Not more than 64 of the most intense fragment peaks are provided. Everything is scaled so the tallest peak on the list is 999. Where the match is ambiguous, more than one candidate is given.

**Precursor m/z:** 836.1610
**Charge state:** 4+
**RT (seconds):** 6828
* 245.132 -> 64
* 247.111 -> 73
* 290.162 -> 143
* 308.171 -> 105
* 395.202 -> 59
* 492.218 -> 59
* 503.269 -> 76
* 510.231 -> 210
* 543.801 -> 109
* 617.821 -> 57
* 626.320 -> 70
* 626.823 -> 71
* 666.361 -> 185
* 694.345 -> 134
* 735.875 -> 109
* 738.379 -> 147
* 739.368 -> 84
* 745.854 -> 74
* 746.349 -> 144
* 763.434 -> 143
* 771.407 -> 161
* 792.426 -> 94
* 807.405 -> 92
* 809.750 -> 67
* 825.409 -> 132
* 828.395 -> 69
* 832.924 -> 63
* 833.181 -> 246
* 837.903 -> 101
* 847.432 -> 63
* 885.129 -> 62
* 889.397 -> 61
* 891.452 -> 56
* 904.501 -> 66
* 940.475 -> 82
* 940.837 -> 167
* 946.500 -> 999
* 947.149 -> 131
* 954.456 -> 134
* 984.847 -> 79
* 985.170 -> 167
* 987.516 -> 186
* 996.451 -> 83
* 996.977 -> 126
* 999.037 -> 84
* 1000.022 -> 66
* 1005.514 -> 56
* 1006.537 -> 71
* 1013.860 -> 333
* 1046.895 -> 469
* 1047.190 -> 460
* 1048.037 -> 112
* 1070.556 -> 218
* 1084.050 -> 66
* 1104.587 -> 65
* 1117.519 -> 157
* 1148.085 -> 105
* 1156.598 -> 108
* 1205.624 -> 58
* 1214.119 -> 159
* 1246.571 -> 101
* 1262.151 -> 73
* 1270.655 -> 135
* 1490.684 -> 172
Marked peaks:
738.38  y6
825.41  y7
954.46  y8
1117.52  y9
1246.57  y10
1490.68  y12
745.85  y12++
889.40  y15++
996.45  y17++
694.35  b7
904.50  b9
503.27  b10++
1104.59  b11
626.32  b12++
807.41  y7-H2O
987.52  b10-H2O
543.80  b11-H2O++
666.36  a7
626.82  b12++ isotope
Rank 1: GAVLHSEPLTVM(ox)VLTATDPFEYESPEHEVK
Probability: 90%
Elemental formula: C149H229N35O50S
Precursor error: -0.7 ppm
Cleavages seen: 13 of 29
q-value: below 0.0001
Measured neutral mass: 3340.615 Da
Order not shown by the fragments: G1-E7, P8-L9, L14-T15, A16-D18, P19-F20, P25-K30

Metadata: Sample: Mus musculus. Digestion: trypsin. MS instrument: Orbitrap Exploris 480 | fragmentation: HCD.